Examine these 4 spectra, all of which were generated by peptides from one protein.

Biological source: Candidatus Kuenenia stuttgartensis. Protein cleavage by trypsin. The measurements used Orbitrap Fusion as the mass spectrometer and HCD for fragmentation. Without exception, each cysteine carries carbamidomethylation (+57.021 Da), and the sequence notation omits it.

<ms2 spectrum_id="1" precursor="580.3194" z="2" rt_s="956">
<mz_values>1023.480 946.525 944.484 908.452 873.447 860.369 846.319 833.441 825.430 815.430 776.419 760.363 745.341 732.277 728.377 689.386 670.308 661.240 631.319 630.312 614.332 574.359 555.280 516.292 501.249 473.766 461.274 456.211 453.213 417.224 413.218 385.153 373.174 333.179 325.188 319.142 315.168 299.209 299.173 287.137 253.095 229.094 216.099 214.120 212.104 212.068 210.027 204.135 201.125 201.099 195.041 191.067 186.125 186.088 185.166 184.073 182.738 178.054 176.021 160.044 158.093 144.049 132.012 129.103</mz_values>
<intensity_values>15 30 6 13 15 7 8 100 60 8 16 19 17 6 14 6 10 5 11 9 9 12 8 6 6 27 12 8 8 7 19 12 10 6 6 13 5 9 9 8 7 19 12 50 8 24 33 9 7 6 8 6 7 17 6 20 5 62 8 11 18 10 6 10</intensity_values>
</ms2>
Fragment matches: 204.135 = y2 +GK | 333.179 = y3 +E | 461.274 = y4 +K | 574.359 = y5 +I | 689.386 = y6 +D | 776.419 = y7 +S | 833.441 = y8 +G | 417.224 = y8^2 | 946.525 = y9 +I | 473.766 = y9^2 | 214.120 = b3 +GGV | 129.103 = y1-H2O | 315.168 = y3-H2O | 815.430 = y8-H2O | 186.125 = a3 | 373.174 = IGSD internal
Sequences that fit:
- GGVIGSDIKEGK [0.99]

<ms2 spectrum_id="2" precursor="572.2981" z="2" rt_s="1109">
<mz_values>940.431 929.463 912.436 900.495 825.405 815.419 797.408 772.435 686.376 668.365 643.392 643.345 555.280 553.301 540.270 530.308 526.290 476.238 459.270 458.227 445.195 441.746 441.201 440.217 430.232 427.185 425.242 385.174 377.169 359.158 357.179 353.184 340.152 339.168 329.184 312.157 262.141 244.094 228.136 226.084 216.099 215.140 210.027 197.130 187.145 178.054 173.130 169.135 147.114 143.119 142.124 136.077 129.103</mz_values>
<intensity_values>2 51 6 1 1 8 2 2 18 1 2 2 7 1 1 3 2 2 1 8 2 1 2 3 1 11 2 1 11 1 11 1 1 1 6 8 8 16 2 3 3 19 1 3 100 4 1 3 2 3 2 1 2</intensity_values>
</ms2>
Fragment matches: 147.114 = y1 +K | 262.141 = y2 +D | 377.169 = y3 +D | 476.238 = y4 +V | 686.376 = y6 +IP | 815.419 = y7 +E | 929.463 = y8 +N | 215.140 = b2 +TI | 329.184 = b3 +N | 458.227 = b4 +E | 668.365 = b6 +IP | 129.103 = y1-H2O | 359.158 = y3-H2O | 555.280 = y5-H2O | 797.408 = y7-H2O | 912.436 = y8-NH3 | 197.130 = b2-H2O | 312.157 = b3-NH3 | 440.217 = b4-H2O | 441.201 = b4-NH3 | 553.301 = b5-H2O | 187.145 = a2 | 430.232 = a4 | 216.099 = NE-CO internal | 226.084 = NE-H2O internal | 228.136 = IN internal | 244.094 = NE internal | 339.168 = INE-H2O internal | 357.179 = INE internal | 425.242 = IPVD internal | 427.185 = PVDD internal
Sequences that fit:
- TINEIPVDDK [0.99]

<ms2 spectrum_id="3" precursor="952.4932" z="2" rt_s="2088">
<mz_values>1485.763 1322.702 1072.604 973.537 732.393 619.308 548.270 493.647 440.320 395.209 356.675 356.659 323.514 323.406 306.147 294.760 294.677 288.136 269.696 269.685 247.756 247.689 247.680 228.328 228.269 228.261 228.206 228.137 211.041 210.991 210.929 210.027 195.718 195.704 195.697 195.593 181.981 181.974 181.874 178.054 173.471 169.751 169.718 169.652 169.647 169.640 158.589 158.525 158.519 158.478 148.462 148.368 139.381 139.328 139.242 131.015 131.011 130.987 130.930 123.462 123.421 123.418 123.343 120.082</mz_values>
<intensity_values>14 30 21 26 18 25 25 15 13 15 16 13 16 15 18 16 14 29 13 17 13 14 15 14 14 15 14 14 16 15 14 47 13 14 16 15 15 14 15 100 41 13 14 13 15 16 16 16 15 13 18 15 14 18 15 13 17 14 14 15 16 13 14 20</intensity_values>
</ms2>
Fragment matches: 548.270 = y5 | 619.308 = y6 +A | 732.393 = y7 +I | 973.537 = y9 +LQ | 1072.604 = y10 +V | 1322.702 = y12 +SY | 1485.763 = y13 +Y | 306.147 = b3 +ASF | 288.136 = b3-H2O | 120.082 = immonium F
Sequences that fit:
- ASFLYSYVLQIASGEQK [0.99]

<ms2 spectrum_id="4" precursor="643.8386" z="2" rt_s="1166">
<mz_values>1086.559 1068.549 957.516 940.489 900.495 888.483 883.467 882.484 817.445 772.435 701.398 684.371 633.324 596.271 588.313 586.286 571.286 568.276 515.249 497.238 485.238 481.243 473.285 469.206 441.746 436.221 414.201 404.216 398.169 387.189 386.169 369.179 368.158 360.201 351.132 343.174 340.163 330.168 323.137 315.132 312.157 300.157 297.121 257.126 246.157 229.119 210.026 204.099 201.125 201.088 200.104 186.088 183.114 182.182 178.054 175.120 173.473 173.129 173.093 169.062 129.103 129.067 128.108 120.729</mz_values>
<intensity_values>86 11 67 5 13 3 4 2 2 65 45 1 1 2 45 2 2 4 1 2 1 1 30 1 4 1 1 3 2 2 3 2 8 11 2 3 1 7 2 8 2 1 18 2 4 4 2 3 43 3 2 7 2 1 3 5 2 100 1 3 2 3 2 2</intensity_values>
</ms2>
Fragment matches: 175.120 = y1 +R | 246.157 = y2 +A | 360.201 = y3 +N | 473.285 = y4 +I | 588.313 = y5 +D | 701.398 = y6 +L | 772.435 = y7 +A | 900.495 = y8 +Q | 957.516 = y9 +G | 1086.559 = y10 +E | 201.125 = b2 +TV | 330.168 = b3 +E | 387.189 = b4 +G | 515.249 = b5 +Q | 586.286 = b6 +A | 343.174 = y3-NH3 | 571.286 = y5-NH3 | 684.371 = y6-NH3 | 882.484 = y8-H2O | 883.467 = y8-NH3 | 441.746 = y8-H2O^2 | 940.489 = y9-NH3 | 1068.549 = y10-H2O | 183.114 = b2-H2O | 312.157 = b3-H2O | 369.179 = b4-H2O | 497.238 = b5-H2O | 568.276 = b6-H2O | 173.129 = a2 | 186.088 = GQ internal | 200.104 = QA internal | 229.119 = VE internal | 257.126 = GQA internal | 297.121 = EGQ-H2O internal | 300.157 = ALD internal | 315.132 = EGQ internal | 386.169 = EGQA internal | 414.201 = VEGQ internal
Sequences that fit:
- TVEGQALDINAR [0.99]

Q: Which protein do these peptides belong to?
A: Octaprenyl-diphosphate synthase (crtE, Q1Q3K6, Kuenenia stuttgartiensis).

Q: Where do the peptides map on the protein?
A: TVEGQALDINAR (145-156), GGVIGSDIKEGK (226-237), ASFLYSYVLQIASGEQK (238-254), TINEIPVDDK (303-312).

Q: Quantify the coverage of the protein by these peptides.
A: 51 of 327 amino acid residues (16%).